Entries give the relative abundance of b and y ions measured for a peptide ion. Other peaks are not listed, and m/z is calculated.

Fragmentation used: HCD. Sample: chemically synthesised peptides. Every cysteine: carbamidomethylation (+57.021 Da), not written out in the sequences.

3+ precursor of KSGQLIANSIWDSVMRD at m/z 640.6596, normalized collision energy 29
- 134.045; 20 [y1]
- 216.134; 10 [b2]
- 257.653; 6 [b5^2]
- 290.146; 74 [y2]
- 314.195; 25 [b6^2]
- 349.713; 19 [b7^2]
- 401.214; 31 [b4]
- 406.735; 27 [b8^2]
- 421.186; 181 [y3]
- 450.251; 300 [b9^2]
- 454.700; 127 [y7^2]
- 506.793; 7 [b10^2]
- 511.242; 13 [y8^2]
- 514.298; 112 [b5]
- 520.255; 117 [y4]
- 599.833; 73 [b11^2]
- 607.287; 470 [y5]
- 627.382; 185 [b6]
- 657.346; 12 [b12^2]
- 698.420; 108 [b7]
- 700.862; 11 [b13^2]
- 722.314; 582 [y6]
- 750.396; 3 [b14^2]
- 812.462; 85 [b8]
- 893.967; 5 [b16^2]
- 896.438; 4 [y16^2]
- 899.495; 345 [b9]
- 908.393; 1000 [y7]
- 1012.579; 214 [b10]
- 1021.477; 41 [y8]
- 1108.509; 21 [y9]
- 1222.552; 6 [y10]
- 1293.589; 4 [y11]

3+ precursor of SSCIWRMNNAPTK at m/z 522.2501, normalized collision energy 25
- 147.113; 45 [y1]
- 175.071; 177 [b2]
- 335.102; 80 [b3]
- 345.213; 70 [y3]
- 395.687; 24 [b6^2]
- 416.250; 21 [y4]
- 448.186; 24 [b4]
- 466.243; 131 [y8^2]
- 530.293; 22 [y5]
- 559.282; 643 [y9^2]
- 610.769; 15 [b10^2]
- 615.824; 599 [y10^2]
- 634.265; 9 [b5]
- 644.336; 22 [y6]
- 695.840; 1000 [y11^2]
- 739.356; 195 [y12^2]
- 775.377; 21 [y7]

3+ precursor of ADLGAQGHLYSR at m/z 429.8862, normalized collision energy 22
- 175.119; 10 [y1]
- 187.071; 154 [b2]
- 262.151; 15 [y2]
- 300.155; 37 [b3]
- 338.182; 13 [y5^2]
- 357.177; 11 [b4]
- 366.693; 44 [y6^2]
- 425.214; 38 [y3]
- 428.214; 5 [b5]
- 430.722; 84 [y7^2]
- 466.241; 221 [y8^2]
- 494.752; 1000 [y9^2]
- 538.298; 45 [y4]
- 551.294; 814 [y10^2]
- 556.273; 8 [b6]
- 608.807; 242 [y11^2]
- 675.357; 27 [y5]
- 732.379; 60 [y6]
- 860.437; 13 [y7]
- 988.496; 7 [y9]

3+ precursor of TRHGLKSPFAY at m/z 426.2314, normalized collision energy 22
- 182.081; 595 [y1]
- 198.111; 9 [b3^2]
- 226.622; 7 [b4^2]
- 253.118; 170 [y2]
- 258.156; 28 [b2]
- 283.164; 12 [b5^2]
- 347.211; 11 [b6^2]
- 390.727; 22 [b7^2]
- 395.215; 25 [b3]
- 400.187; 2 [y3]
- 439.254; 21 [b8^2]
- 452.236; 18 [b4]
- 497.239; 3 [y4]
- 510.269; 2 [y9^2]
- 512.788; 391 [b9^2]
- 548.307; 1000 [b10^2]
- 565.320; 64 [b5]
- 584.271; 3 [y5]
- 693.415; 19 [b6]
- 712.366; 9 [y6]
- 780.448; 8 [b7]
- 825.451; 2 [y7]
- 882.472; 3 [y8]

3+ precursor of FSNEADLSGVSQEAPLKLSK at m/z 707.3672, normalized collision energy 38
- 147.113; 325 [y1]
- 234.145; 402 [y2]
- 235.108; 297 [b2]
- 343.234; 81 [y6^2]
- 347.229; 394 [y3]
- 349.151; 102 [b3]
- 378.753; 44 [y7^2]
- 475.324; 384 [y4]
- 478.193; 88 [b4]
- 549.230; 30 [b5]
- 550.819; 115 [y10^2]
- 588.408; 89 [y5]
- 628.864; 58 [y12^2]
- 664.257; 90 [b6]
- 672.380; 83 [y13^2]
- 685.461; 1000 [y6]
- 728.922; 38 [y14^2]
- 756.498; 409 [y7]
- 885.540; 259 [y8]
- 921.395; 48 [b9]
- 1013.599; 77 [y9]
- 1100.631; 476 [y10]
- 1199.699; 46 [y11]
- 1256.721; 146 [y12]
- 1343.753; 214 [y13]
- 1456.837; 35 [y14]

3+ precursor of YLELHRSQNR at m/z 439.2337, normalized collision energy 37
- 175.119; 230 [y1]
- 277.155; 81 [b2]
- 289.162; 37 [y2]
- 330.680; 91 [y5^2]
- 399.210; 226 [y6^2]
- 406.197; 12 [b3]
- 417.220; 48 [y3]
- 455.752; 525 [y7^2]
- 504.252; 333 [y4]
- 520.273; 1000 [y8^2]
- 576.815; 738 [y9^2]
- 660.354; 12 [y5]